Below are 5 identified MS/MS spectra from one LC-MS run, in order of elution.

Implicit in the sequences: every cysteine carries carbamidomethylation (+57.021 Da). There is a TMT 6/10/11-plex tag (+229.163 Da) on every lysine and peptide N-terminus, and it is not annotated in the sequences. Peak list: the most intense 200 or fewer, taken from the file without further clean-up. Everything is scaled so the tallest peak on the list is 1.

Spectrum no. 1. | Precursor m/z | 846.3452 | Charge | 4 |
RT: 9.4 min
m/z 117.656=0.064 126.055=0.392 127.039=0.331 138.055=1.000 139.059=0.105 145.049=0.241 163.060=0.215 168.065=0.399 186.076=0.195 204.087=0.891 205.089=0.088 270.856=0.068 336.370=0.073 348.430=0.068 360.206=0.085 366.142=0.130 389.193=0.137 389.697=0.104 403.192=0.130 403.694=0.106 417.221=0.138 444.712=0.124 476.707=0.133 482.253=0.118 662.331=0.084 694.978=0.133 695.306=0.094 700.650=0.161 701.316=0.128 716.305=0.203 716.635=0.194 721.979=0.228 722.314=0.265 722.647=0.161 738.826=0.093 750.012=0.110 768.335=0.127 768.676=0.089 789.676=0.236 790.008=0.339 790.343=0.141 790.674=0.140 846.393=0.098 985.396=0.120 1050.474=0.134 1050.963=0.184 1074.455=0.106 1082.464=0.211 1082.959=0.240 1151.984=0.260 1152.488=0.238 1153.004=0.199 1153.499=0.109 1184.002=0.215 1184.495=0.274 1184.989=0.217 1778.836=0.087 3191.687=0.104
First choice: HDEGHM[+15.9949]LN[+1216.4229]CTCFGQGR at M+2 (confidence 90%)
Chemical formula: C130[13C]4H211N30[15N]O64S3
Fragment assignments: 360.206 (y3), 417.221 (y4), 985.396 (y8), 482.253 (b2), 403.192 (b5^2), 476.707 (b6^2), 138.055 (oxonium HexNAc fragment), 168.065 (oxonium HexNAc-2H2O), 186.076 (oxonium HexNAc-H2O), 204.087 (oxonium HexNAc), 366.142 (oxonium HexHexNAc), 721.979 (Y0^3), 789.676 (Y1^3), 1082.464 (Y0^2), 1184.002 (Y1^2), 139.059 (oxonium HexNAc fragment isotope), 205.089 (oxonium HexNAc isotope), 403.694 (b5^2 isotope), 722.314 (Y0^3 isotope), 722.647 (Y0^3 2nd isotope), 790.008 (Y1^3 isotope), 790.343 (Y1^3 2nd isotope), 790.674 (Y1^3 3rd isotope), 1082.959 (Y0^2 isotope), 1184.495 (Y1^2 isotope), 1184.989 (Y1^2 2nd isotope)

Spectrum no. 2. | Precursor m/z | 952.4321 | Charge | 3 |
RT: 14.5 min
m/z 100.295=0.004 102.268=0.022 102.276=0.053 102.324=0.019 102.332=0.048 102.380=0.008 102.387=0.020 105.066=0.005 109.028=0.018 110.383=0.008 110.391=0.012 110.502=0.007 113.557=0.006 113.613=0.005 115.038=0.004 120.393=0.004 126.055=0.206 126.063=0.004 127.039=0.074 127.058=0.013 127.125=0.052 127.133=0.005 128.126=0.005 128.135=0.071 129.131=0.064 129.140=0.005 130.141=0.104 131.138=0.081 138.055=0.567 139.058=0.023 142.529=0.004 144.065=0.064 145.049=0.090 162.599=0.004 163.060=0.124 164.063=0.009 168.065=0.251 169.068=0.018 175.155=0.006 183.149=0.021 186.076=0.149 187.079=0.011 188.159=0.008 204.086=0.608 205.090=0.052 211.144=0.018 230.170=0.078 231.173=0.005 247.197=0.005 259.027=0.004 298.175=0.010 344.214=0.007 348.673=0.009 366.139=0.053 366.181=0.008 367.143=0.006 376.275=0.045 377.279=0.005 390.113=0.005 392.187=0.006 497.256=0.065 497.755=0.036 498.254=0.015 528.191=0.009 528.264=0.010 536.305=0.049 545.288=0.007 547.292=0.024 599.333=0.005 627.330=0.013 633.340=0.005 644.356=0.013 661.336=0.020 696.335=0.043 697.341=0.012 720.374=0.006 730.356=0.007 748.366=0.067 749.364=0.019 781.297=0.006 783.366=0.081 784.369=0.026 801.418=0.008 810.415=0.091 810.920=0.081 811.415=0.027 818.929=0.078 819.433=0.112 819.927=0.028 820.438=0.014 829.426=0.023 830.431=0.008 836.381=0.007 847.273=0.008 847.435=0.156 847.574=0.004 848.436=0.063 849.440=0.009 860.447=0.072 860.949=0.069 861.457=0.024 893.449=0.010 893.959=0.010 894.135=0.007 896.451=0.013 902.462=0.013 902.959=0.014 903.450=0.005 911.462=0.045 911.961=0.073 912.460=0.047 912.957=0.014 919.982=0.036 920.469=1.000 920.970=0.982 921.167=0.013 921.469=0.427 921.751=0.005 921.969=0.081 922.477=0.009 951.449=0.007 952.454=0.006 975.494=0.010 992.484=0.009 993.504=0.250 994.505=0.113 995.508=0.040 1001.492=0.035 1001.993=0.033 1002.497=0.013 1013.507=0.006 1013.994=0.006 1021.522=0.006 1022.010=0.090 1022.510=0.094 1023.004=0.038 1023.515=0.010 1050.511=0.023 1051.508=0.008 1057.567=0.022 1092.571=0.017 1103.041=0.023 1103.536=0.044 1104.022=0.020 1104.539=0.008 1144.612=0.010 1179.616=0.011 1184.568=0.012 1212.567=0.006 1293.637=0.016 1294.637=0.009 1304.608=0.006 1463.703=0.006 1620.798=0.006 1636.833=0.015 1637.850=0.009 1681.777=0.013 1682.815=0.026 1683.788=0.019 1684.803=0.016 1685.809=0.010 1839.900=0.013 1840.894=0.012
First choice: NNSVPLSCCK with an N-glycan of about 1216 Da, composition not settled, taking the precursor as the M+2 isotope peak (confidence 90%)
Fragment assignments: 376.275 (y1), 536.305 (y2), 696.335 (y3), 783.366 (y4), 896.451 (y5), 993.504 (y6), 497.256 (y6^2), 1092.571 (y7), 1293.637 (y9), 644.356 (b4), 528.264 (b3-NH3), 627.330 (b4-NH3), 138.055 (oxonium HexNAc fragment), 144.065 (oxonium HexNAc fragment), 168.065 (oxonium HexNAc-2H2O), 186.076 (oxonium HexNAc-H2O), 204.086 (oxonium HexNAc), 366.139 (oxonium HexHexNAc), 818.929 (Y0^2), 920.469 (Y1^2), 1022.010 (Y2^2), 1103.041 (Y3^2), 183.149 (internal PL-CO), 211.144 (internal PL), 298.175 (internal PLS), 230.170 (tag ion), 127.125 (reporter ion), 127.133 (reporter ion), 128.126 (reporter ion), 128.135 (reporter ion), 129.131 (reporter ion), 129.140 (reporter ion), 130.141 (reporter ion), 131.138 (reporter ion), 139.058 (oxonium HexNAc fragment isotope), 169.068 (oxonium HexNAc-2H2O isotope), 187.079 (oxonium HexNAc-H2O isotope), 205.090 (oxonium HexNAc isotope), 231.173 (tag ion isotope), 367.143 (oxonium HexHexNAc isotope), 377.279 (y1 isotope), 497.755 (y6^2 isotope), 498.254 (y6^2 2nd isotope), 697.341 (y3 isotope), 784.369 (y4 isotope), 819.433 (Y0^2 isotope), 920.970 (Y1^2 isotope), 921.469 (Y1^2 2nd isotope), 921.969 (Y1^2 3rd isotope), 994.505 (y6 isotope), 995.508 (y6 2nd isotope), 1022.510 (Y2^2 isotope), 1023.004 (Y2^2 2nd isotope), 1103.536 (Y3^2 isotope), 1294.637 (y9 isotope)

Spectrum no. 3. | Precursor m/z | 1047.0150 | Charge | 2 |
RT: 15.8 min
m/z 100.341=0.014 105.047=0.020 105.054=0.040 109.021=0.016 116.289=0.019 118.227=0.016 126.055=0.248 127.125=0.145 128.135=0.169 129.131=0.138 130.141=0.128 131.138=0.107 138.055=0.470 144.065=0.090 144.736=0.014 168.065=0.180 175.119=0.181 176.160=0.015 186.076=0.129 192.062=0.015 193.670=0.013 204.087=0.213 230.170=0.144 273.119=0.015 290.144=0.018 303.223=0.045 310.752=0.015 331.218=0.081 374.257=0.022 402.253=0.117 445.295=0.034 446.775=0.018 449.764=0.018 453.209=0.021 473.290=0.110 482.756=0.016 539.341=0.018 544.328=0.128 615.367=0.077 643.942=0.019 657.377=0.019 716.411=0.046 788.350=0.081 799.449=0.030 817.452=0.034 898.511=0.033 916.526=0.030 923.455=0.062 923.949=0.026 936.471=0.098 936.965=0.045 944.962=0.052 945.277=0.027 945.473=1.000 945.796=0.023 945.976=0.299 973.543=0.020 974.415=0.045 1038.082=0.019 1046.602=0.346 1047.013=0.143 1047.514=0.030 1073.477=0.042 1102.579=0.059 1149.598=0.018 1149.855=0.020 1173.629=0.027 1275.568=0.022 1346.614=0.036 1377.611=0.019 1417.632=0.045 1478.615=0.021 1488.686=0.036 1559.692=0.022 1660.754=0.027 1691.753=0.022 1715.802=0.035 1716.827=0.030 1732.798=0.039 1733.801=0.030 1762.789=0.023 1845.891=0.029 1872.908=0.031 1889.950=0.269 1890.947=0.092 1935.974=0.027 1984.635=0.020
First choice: TAAAATTVGEAYTYDR with O-linked sugar of composition HexNAc1 (+203.079 Da); the site is not settled (confidence 90%)
Fragment assignments: 175.119 (y1), 290.144 (y2), 453.209 (y3), 788.350 (y6), 974.415 (y8), 1073.477 (y9), 1275.568 (y11), 1346.614 (y12), 1417.632 (y13), 1488.686 (y14), 331.218 (b1), 402.253 (b2), 473.290 (b3), 544.328 (b4), 615.367 (b5), 716.411 (b6), 817.452 (b7), 916.526 (b8), 973.543 (b9), 1102.579 (b10), 1173.629 (b11), 1715.802 (b15), 273.119 (y2-NH3), 799.449 (b7-H2O), 898.511 (b8-H2O), 303.223 (a1), 374.257 (a2), 445.295 (a3), 138.055 (oxonium HexNAc fragment), 144.065 (oxonium HexNAc fragment), 168.065 (oxonium HexNAc-2H2O), 186.076 (oxonium HexNAc-H2O), 204.087 (oxonium HexNAc), 945.473 (Y0^2), 1889.950 (Y0), 1047.013 (prec^2), 230.170 (tag ion), 127.125 (reporter ion), 128.135 (reporter ion), 129.131 (reporter ion), 130.141 (reporter ion), 131.138 (reporter ion), 945.976 (Y0^2 isotope), 1047.514 (prec^2 isotope), 1890.947 (Y0 isotope)

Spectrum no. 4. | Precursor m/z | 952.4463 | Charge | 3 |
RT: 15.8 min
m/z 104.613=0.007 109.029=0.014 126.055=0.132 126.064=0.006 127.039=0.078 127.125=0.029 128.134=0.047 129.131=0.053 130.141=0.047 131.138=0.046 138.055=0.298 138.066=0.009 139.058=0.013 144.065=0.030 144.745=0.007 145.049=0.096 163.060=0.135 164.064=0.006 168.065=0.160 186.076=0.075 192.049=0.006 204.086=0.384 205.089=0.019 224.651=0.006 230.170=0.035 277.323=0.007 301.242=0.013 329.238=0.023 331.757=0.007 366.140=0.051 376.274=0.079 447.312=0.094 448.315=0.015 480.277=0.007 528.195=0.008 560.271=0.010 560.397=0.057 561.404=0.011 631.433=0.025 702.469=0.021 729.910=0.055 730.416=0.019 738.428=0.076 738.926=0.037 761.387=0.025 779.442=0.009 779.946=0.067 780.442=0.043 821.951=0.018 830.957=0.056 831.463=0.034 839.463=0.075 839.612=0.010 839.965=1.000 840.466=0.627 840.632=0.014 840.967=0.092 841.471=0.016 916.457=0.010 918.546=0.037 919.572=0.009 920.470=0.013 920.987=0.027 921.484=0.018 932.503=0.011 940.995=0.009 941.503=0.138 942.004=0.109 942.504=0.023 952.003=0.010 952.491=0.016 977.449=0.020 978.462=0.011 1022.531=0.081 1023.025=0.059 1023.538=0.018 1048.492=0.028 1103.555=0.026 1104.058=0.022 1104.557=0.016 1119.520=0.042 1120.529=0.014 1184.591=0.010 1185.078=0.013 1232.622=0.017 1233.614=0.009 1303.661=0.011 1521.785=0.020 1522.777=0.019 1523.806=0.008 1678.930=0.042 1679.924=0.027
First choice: VN[+1378.4757]DSEAALAK at M+1 (confidence 90%)
Chemical formula: C110[13C]8H198N16[15N]2O61
Fragment assignments: 376.274 (y1), 447.312 (y2), 560.397 (y3), 631.433 (y4), 702.469 (y5), 918.546 (y7), 329.238 (b1), 301.242 (a1), 138.055 (oxonium HexNAc fragment), 144.065 (oxonium HexNAc fragment), 168.065 (oxonium HexNAc-2H2O), 186.076 (oxonium HexNAc-H2O), 204.086 (oxonium HexNAc), 366.140 (oxonium HexHexNAc), 738.428 (Y0^2), 839.965 (Y1^2), 941.503 (Y2^2), 1022.531 (Y3^2), 1103.555 (Y4^2), 1184.591 (Y5^2), 1678.930 (Y1), 230.170 (tag ion), 127.125 (reporter ion), 128.134 (reporter ion), 129.131 (reporter ion), 130.141 (reporter ion), 131.138 (reporter ion), 139.058 (oxonium HexNAc fragment isotope), 205.089 (oxonium HexNAc isotope), 448.315 (y2 isotope), 561.404 (y3 isotope), 738.926 (Y0^2 isotope), 840.466 (Y1^2 isotope), 840.967 (Y1^2 2nd isotope), 841.471 (Y1^2 3rd isotope), 942.004 (Y2^2 isotope), 942.504 (Y2^2 2nd isotope), 1023.025 (Y3^2 isotope), 1104.058 (Y4^2 isotope), 1104.557 (Y4^2 2nd isotope), 1679.924 (Y1 isotope)

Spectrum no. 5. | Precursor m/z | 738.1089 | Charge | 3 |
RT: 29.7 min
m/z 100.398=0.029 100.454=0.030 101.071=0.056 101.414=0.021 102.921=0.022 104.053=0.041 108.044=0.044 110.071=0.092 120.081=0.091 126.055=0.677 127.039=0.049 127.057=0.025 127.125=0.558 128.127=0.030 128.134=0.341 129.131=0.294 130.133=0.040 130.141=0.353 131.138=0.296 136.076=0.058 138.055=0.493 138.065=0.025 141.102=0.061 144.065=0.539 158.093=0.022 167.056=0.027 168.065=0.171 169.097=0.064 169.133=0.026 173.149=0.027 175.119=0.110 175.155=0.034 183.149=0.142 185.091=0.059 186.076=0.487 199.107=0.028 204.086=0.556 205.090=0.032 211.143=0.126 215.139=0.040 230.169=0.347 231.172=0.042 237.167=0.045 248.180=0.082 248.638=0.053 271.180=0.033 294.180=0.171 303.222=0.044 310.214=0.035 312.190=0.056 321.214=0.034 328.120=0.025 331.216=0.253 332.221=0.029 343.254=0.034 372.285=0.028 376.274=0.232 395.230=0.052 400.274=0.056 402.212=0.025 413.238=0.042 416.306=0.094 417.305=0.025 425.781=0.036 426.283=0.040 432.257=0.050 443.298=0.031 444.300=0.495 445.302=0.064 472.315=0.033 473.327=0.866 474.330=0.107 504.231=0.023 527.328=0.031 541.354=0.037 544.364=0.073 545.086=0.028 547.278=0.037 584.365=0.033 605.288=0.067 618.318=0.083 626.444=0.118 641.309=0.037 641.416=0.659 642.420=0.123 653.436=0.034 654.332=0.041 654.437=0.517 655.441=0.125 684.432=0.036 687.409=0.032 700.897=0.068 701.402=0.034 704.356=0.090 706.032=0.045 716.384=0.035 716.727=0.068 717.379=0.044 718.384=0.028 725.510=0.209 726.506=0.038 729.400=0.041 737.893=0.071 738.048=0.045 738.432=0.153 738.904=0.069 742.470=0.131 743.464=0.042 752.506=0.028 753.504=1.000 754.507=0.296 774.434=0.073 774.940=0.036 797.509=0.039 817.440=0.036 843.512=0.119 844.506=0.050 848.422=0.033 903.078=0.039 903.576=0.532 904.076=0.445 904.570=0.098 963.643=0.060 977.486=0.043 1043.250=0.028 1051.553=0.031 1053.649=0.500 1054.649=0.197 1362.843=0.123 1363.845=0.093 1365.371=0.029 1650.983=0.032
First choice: TLPLVPITTPAPK, carrying O-linked sugar of composition HexNAc2 (+406.159 Da) at an undetermined site (confidence 90%)
Fragment assignments: 376.274 (y1), 473.327 (y2), 237.167 (y2^2), 544.364 (y3), 641.416 (y4), 321.214 (y4^2), 742.470 (y5), 843.512 (y6), 1053.649 (y8), 527.328 (y8^2), 1362.843 (y11), 331.216 (b1), 444.300 (b2), 541.354 (b3), 654.437 (b4), 753.504 (b5), 963.643 (b7), 303.222 (a1), 416.306 (a2), 626.444 (a4), 725.510 (a5), 138.055 (oxonium HexNAc fragment), 144.065 (oxonium HexNAc fragment), 168.065 (oxonium HexNAc-2H2O), 186.076 (oxonium HexNAc-H2O), 204.086 (oxonium HexNAc), 903.576 (Y0^2), 141.102 (internal PA-CO), 169.097 (internal PA), 183.149 (internal LP-CO), 199.107 (internal TP), 211.143 (internal LP), 215.139 (internal IT), 294.180 (internal PIT-H2O), 310.214 (internal PLV), 312.190 (internal PIT), 413.238 (internal PITT), 230.169 (tag ion), 127.125 (reporter ion), 128.127 (reporter ion), 128.134 (reporter ion), 129.131 (reporter ion), 130.133 (reporter ion), 130.141 (reporter ion), 131.138 (reporter ion), 205.090 (oxonium HexNAc isotope), 231.172 (tag ion isotope), 332.221 (b1 isotope), 445.302 (b2 isotope), 474.330 (y2 isotope), 642.420 (y4 isotope), 655.441 (b4 isotope), 754.507 (b5 isotope), 904.076 (Y0^2 isotope), 904.570 (Y0^2 2nd isotope), 1054.649 (y8 isotope), 1363.845 (y11 isotope)

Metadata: This one is from Gallus gallus. Sample details: strain: specific-pathogen-free chicken; material: bursa of Fabricius; fraction: 5. The peptides come from proteins digested with trypsin. Fragmentation was carried out by HCD, with Q Exactive Plus as the instrument.